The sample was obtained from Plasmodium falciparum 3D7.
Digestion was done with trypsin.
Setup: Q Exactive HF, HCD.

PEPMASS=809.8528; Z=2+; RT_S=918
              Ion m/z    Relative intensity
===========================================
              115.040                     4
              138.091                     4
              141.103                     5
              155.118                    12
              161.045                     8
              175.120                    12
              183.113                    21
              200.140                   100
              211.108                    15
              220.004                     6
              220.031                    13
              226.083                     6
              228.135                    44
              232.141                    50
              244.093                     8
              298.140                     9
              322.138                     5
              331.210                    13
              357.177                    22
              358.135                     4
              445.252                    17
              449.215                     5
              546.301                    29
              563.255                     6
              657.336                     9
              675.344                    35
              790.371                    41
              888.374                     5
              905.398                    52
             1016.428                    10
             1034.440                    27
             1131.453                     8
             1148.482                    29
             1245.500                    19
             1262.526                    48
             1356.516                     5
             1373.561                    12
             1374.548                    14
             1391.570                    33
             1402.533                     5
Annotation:
* 175.120 = y1 +R
* 232.141 = y2 +G
* 331.210 = y3 +V
* 445.252 = y4 +N
* 546.301 = y5 +T
* 675.344 = y6 +E
* 790.371 = y7 +D
* 905.398 = y8 +D
* 1034.440 = y9 +E
* 1148.482 = y10 +N
* 1262.526 = y11 +N
* 1391.570 = y12 +E
* 228.135 = b2 +NL
* 357.177 = b3 +E
* 657.336 = y6-H2O
* 888.374 = y8-NH3
* 1016.428 = y9-H2O
* 1131.453 = y10-NH3
* 1245.500 = y11-NH3
* 1373.561 = y12-H2O
* 1374.548 = y12-NH3
* 211.108 = b2-NH3
* 200.140 = a2
* 226.083 = internal EN-H2O
* 244.093 = internal EN
* 358.135 = internal ENN
ID: NLENNEDDETNVGR
Estimated confidence: almost certain
Modifications: none | Monoisotopic mass: 1617.6867 Da | Precursor mass error: +2.7 ppm | Matched intensity: 86% | Cleavages seen: 12 of 13 | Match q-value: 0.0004 | From protein: Nucleoplasmin-like domain-containing protein (PF3D7_0813300, C0H4U4) | Neutral mass: 1617.691 Da